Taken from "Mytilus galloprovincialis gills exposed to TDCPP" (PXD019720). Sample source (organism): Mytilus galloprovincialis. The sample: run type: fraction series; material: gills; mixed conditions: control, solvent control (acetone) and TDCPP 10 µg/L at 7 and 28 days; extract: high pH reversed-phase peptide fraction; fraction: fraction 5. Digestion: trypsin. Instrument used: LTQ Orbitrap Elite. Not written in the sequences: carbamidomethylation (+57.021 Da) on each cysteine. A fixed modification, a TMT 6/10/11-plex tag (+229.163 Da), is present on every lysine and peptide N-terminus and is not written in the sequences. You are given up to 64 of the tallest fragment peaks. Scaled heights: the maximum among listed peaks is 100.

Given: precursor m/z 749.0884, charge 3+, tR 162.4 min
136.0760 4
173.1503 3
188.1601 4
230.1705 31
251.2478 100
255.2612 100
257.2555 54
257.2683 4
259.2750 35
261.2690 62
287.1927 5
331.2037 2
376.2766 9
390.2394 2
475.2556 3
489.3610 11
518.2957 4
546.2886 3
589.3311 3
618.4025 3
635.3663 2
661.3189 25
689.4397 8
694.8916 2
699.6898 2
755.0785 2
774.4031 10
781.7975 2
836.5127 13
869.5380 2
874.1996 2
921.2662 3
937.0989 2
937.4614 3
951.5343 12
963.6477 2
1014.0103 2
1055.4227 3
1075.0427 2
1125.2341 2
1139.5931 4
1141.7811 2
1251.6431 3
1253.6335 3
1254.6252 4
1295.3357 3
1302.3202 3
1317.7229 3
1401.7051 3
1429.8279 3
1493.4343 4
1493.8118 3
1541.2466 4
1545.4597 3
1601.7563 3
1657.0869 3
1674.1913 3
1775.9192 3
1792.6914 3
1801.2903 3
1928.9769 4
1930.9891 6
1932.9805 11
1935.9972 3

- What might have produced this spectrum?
  1. GMGADLYKDFAEIK (99%)

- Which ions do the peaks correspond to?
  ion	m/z
y1	376.2766
y2	489.3610
y3	618.4025
y4	689.4397
y5	836.5127
y6	951.5343
b1	287.1927
b3	475.2556
b4	546.2886
b5	661.3189
b6	774.4031
b7	937.4614
a2	390.2394
a4	518.2957
Imm-Y	136.0760
tag ion	230.1705

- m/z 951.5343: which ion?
  The peak at m/z 951.5343 comes from y6, that is, the last 6 residues (DFAEIK), charge 1+.

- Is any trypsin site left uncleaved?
  1 (after K8).

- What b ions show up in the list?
  b1, b3, b4, b5, b6 and b7.

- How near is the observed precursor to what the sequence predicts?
  Since the calculated m/z is 749.0884, the error works out to 0.0 ppm.